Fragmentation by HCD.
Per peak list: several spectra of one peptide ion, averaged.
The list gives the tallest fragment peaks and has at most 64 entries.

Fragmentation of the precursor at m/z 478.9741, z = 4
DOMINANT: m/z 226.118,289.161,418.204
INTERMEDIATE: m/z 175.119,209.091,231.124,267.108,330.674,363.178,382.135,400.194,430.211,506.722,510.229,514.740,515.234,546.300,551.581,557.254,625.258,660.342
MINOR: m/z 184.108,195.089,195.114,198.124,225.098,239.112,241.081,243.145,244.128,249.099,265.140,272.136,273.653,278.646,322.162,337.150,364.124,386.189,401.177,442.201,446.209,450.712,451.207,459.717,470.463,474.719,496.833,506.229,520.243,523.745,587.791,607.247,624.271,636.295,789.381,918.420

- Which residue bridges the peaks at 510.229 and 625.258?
  That is a gap of 115.029, so it matches aspartate (D) (residue mass 115.027).

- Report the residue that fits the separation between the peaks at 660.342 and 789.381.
  gap=129.039; residue=glutamate (E); residue mass=129.043

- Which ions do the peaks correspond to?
  y1: 175.119
b5^3+: 209.091
b2-H2O: 226.118
HE-CO internal: 239.112
NK internal: 243.145
b2: 244.128
HE-H2O internal: 249.099
y4-NH3^2+: 265.140
HE internal: 267.108
y2-NH3: 272.136
y4^2+: 273.653
y2: 289.161
y5-NH3^2+: 322.162
y5^2+: 330.674
b3-H2O: 363.178
HED-H2O internal: 364.124
HED internal: 382.135
y6-H2O^2+: 386.189
y3-H2O: 400.194
y3-NH3: 401.177
y3: 418.204
y10^3+: 430.211
y7-H2O^2+: 450.712
y7-NH3^2+: 451.207
y7^2+: 459.717
precursor-NH3^4+: 474.719
b4: 510.229
y8-H2O^2+: 514.740
y8-NH3^2+: 515.234
y8^2+: 523.745
y4: 546.300
y13^3+: 557.254
y9^2+: 587.791
b5-H2O: 607.247
b5: 625.258
y10-NH3^2+: 636.295
y5: 660.342
y6: 789.381
y7: 918.420

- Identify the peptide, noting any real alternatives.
  DKHEDNKQEENKENR
Match probability: 0.99

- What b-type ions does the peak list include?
  b2, b4 and b5.